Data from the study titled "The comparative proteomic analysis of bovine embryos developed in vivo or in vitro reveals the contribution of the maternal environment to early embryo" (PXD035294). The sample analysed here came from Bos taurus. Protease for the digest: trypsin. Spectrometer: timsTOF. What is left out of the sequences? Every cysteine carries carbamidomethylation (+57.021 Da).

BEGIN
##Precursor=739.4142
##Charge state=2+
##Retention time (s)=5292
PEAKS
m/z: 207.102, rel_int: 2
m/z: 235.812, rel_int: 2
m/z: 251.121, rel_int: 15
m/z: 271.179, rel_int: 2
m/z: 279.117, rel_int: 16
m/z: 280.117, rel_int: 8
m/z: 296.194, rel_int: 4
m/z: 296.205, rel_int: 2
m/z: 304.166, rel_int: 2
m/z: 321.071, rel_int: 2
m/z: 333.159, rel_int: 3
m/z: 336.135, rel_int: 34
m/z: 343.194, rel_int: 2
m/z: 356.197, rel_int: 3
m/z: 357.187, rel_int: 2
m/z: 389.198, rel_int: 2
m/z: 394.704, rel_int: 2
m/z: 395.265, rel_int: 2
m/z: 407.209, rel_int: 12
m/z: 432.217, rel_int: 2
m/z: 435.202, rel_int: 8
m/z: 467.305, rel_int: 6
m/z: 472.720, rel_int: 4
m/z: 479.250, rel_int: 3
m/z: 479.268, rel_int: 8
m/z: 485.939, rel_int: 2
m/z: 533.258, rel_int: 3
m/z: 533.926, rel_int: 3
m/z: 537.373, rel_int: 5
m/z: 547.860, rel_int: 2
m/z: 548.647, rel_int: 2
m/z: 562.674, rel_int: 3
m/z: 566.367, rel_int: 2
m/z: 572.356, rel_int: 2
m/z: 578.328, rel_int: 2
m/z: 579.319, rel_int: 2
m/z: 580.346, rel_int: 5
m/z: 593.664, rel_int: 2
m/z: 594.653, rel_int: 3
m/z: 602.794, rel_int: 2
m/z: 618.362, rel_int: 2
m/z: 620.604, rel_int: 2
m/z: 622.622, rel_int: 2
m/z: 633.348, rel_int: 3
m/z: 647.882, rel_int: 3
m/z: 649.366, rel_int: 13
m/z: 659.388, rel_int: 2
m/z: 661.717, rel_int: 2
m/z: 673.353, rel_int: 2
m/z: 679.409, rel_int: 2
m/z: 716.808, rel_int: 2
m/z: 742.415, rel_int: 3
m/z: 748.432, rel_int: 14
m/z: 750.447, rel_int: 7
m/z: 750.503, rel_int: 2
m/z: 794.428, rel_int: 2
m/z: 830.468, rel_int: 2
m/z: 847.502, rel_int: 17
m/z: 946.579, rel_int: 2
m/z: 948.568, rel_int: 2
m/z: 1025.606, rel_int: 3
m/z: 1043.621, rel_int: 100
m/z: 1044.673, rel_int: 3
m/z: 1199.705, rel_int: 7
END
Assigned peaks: 479.27 -> y4, 578.33 -> y5, 649.37 -> y6, 748.43 -> y7, 847.50 -> y8, 946.58 -> y9, 1043.62 -> y10, 1199.71 -> y12, 279.12 -> b2, 336.14 -> b3, 435.20 -> b4, 830.47 -> y8-17, 251.12 -> a2, 407.21 -> a4, 296.19 -> internal-VPV, 304.17 -> internal-FGV, 395.27 -> internal-VPVV
Sequences that fit:
- MFGVPVVVAVNAFK, probability 99%
Formula: C71H112N16O16S; Calculated monoisotopic mass: 1476.8163 Da; Precursor error: -1.7 ppm; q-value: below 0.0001; Taxon: Bos taurus; Precursor neutral mass: 1476.814 Da; Residues whose order the peaks leave open: M1-F2, N11-K14